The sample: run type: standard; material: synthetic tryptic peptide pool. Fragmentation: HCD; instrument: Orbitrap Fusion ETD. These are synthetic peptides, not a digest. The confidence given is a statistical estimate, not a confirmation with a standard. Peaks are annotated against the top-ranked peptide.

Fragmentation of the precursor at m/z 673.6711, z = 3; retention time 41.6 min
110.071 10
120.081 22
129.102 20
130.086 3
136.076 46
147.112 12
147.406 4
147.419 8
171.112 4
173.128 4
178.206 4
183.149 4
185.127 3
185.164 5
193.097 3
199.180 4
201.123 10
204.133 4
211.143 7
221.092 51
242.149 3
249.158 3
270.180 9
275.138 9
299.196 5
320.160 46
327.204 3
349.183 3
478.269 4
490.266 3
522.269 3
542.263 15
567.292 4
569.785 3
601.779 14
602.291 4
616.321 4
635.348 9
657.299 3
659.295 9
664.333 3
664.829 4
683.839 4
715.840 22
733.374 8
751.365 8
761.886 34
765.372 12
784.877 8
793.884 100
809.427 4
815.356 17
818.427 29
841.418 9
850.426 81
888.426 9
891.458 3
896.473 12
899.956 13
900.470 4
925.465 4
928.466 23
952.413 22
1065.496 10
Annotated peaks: 147.112 is y1 | 542.263 is y4 | 815.356 is y7 | 952.413 is y8 | 1065.496 is y9 | 601.779 is y10++ | 659.295 is y11++ | 715.840 is y12++ | 765.372 is y13++ | 793.884 is y14++ | 850.426 is y15++ | 567.292 is y15+++ | 899.956 is y16++ | 928.466 is y17++ | 221.092 is b2 | 320.160 is b3 | 490.266 is b5 | 129.102 is y1-H2O | 130.086 is y1-NH3 | 478.269 is y4-CH4SO | 751.365 is y7-CH4SO | 888.426 is y8-CH4SO | 569.785 is y10-CH4SO++ | 683.839 is y12-CH4SO++ | 733.374 is y13-CH4SO++ | 761.886 is y14-CH4SO++ | 784.877 is y14-H2O++ | 818.427 is y15-CH4SO++ | 841.418 is y15-H2O++ | 891.458 is y16-NH3++ | 896.473 is y17-CH4SO++ | 193.097 is a2 | 171.112 is int. LG | 270.180 is int. GVL | 327.204 is int. GVLG | 110.071 is immonium H | 120.081 is immonium F | 136.076 is immonium Y | 900.470 is y16++ 13C
Suggested sequence: YGVLGVLDHLHGTDTM[+15.9949]FK, almost certain, 99%
Mods: oxidation on M16
Elemental formula: C91H139N23O27S
Theoretical neutral mass: 2017.9931 Da
Explained intensity: 86%
Measured neutral mass: 2017.991 Da
Peptide ends: one end was not made by the enzyme
Order not shown by the fragments: G12-D14, T15-F17